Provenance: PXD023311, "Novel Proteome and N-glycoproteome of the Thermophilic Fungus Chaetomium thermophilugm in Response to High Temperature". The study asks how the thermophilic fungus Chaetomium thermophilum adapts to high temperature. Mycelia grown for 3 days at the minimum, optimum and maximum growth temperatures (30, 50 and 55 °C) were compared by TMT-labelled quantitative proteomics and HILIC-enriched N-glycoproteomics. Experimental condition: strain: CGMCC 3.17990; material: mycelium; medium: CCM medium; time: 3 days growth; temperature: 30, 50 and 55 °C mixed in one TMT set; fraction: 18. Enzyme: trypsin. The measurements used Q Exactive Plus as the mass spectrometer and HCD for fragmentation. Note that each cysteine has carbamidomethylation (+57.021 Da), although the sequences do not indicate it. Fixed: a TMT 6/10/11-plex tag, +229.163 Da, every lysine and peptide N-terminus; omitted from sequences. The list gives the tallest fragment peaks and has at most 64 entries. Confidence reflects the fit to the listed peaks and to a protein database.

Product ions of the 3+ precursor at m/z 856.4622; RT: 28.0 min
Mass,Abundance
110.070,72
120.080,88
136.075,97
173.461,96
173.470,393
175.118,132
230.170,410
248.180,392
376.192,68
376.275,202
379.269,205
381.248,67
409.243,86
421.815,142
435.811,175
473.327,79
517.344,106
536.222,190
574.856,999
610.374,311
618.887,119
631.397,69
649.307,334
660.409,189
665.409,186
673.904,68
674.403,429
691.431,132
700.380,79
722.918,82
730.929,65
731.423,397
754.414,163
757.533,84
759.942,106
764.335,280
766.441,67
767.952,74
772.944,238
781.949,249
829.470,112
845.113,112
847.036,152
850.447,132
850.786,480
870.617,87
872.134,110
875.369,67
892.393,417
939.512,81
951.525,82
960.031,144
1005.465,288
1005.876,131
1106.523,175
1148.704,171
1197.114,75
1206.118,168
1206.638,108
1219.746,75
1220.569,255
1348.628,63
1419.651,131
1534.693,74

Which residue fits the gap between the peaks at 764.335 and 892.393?
The peaks are 128.058 apart, matching glutamine (Q) with residue mass 128.059.

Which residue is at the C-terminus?
It is arginine (R).

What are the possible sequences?
KGLIYDAQNTLQDICGSGR, high

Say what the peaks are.
y1 (175.118), y4 (376.192), y5 (536.222), y6 (649.307), y7 (764.335), y8 (892.393), y9 (1005.465), y10 (1106.523), y11 (1220.569), y12 (1348.628), y13 (1419.651), y14 (1534.693), b3 (757.533), b3²⁺ (379.269), b4 (870.617), b4²⁺ (435.811), b5²⁺ (517.344), b6 (1148.704), b6²⁺ (574.856), b7 (1219.746), b7²⁺ (610.374), b8²⁺ (674.403), b9²⁺ (731.423), b10²⁺ (781.949), b13²⁺ (960.031), y8-NH3 (875.369), b9-NH3²⁺ (722.918), b10-H2O²⁺ (772.944), b13-NH3²⁺ (951.525), parent-H2O³⁺ (850.447), parent-NH3³⁺ (850.786), imm. Y (136.075), intact tag (230.170)

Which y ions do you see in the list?
y1, y4, y5, y6, y7, y8, y9, y10, y11, y12, y13 and y14.

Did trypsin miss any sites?
1; cleavage was missed after K1.